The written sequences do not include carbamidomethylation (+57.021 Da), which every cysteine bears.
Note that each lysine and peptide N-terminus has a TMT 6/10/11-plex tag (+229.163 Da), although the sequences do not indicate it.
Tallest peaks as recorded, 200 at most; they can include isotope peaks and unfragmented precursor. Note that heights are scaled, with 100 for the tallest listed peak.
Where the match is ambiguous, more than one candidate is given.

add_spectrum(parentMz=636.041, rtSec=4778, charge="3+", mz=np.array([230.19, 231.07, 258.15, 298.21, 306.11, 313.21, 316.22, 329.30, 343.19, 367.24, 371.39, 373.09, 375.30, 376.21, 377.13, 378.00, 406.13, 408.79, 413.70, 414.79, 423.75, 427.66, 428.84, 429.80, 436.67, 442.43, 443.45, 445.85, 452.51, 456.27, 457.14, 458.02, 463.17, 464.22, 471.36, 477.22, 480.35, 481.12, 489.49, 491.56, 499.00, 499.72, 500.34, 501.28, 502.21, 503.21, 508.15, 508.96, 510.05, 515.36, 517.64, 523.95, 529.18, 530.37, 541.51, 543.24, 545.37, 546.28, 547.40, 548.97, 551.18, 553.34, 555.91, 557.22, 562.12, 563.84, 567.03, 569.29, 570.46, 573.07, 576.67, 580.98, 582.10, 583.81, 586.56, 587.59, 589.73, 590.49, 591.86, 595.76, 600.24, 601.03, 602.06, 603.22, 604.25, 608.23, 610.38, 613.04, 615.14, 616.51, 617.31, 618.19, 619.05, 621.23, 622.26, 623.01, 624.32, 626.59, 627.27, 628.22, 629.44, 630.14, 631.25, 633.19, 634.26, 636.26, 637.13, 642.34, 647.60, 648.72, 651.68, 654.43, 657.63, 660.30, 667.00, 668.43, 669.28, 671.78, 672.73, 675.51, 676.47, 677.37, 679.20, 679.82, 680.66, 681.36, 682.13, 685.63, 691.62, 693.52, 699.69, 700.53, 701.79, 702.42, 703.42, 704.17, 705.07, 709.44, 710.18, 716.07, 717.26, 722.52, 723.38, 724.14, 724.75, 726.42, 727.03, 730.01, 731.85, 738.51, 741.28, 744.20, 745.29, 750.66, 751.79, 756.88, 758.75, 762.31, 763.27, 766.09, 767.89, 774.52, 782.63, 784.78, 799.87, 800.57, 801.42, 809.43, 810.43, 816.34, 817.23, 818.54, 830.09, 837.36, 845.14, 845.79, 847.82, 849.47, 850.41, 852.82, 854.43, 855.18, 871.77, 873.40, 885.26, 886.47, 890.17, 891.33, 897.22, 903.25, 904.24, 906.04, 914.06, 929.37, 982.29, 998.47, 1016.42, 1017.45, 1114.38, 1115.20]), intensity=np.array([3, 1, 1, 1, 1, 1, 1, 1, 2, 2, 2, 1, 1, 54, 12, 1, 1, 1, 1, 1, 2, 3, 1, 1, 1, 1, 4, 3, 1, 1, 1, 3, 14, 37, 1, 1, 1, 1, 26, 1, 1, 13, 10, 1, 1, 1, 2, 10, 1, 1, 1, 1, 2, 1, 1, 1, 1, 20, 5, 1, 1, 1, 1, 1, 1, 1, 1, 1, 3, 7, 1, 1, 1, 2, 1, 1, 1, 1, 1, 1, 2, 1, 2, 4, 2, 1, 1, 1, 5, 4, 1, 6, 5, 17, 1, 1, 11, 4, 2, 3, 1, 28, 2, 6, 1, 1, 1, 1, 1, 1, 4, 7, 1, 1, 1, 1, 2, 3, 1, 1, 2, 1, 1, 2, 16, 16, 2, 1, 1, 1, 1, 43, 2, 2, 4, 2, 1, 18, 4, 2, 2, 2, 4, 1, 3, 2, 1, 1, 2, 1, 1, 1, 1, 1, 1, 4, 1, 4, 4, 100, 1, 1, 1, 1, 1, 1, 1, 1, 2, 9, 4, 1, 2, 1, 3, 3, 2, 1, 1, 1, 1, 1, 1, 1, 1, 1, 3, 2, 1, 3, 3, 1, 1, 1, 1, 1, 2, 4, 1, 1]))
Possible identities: {"CLTVLSLQESGLK": "99%"}
Calculated monoisotopic mass: 1905.1011 Da | Explained intensity: 51% | Bond coverage: 9 of 12 | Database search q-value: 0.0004 | Neutral mass: 1905.101 Da
Labelled peaks: 376.21 -> y1 | 489.49 -> y2 | 546.28 -> y3 | 633.19 -> y4 | 762.31 -> y5 | 445.85 -> y6²⁺ | 702.42 -> y11²⁺ | 703.42 -> b4 | 816.34 -> b5 | 1016.42 -> b7 | 508.96 -> b7²⁺ | 681.36 -> b10²⁺ | 709.44 -> b11²⁺ | 766.09 -> b12²⁺ | 499.72 -> b7-H2O²⁺ | 700.53 -> b11-H2O²⁺ | 630.14 -> precursor-H2O³⁺ | 377.13 -> y1 M+1 | 547.40 -> y3 M+1 | 634.26 -> y4 M+1 | 817.23 -> b5 M+1

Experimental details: The sample was sourced from Mus musculus. The sample was digested using trypsin. MS/MS fragmentation: CID. Low-resolution MS/MS; allow 0.5 m/z on fragment masses.